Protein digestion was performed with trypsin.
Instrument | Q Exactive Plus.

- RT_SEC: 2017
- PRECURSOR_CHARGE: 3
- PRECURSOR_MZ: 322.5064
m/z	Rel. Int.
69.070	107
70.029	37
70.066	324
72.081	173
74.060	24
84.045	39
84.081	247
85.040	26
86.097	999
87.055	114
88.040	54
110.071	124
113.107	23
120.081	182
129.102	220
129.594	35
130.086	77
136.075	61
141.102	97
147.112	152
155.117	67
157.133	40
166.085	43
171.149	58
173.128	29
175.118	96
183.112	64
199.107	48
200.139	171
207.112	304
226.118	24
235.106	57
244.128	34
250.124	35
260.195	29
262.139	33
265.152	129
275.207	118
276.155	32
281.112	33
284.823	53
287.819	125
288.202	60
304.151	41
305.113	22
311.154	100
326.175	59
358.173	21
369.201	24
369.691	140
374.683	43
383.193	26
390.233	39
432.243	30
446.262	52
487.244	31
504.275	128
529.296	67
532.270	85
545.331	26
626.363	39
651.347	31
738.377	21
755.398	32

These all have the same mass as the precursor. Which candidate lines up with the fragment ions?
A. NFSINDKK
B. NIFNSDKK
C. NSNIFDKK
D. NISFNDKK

Candidate D, NISFNDKK.

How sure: 99%
Identified fragments:
y1^2 74.060
immonium K-NH3 84.081
immonium L/I 86.097
a1 87.055
immonium D 88.040
immonium F 120.081
y1-H2O 129.102
y2-NH3^2 129.594
y1-NH3 130.086
y1 147.112
a2 200.139
int SF-CO 207.112
int SF 235.106
y4-NH3^2 244.128
y2 275.207
y5^2 326.175
int NDK 358.173
y6^2 369.691
y3 390.233
y4-NH3 487.244
y4 504.275
y5 651.347
y6 738.377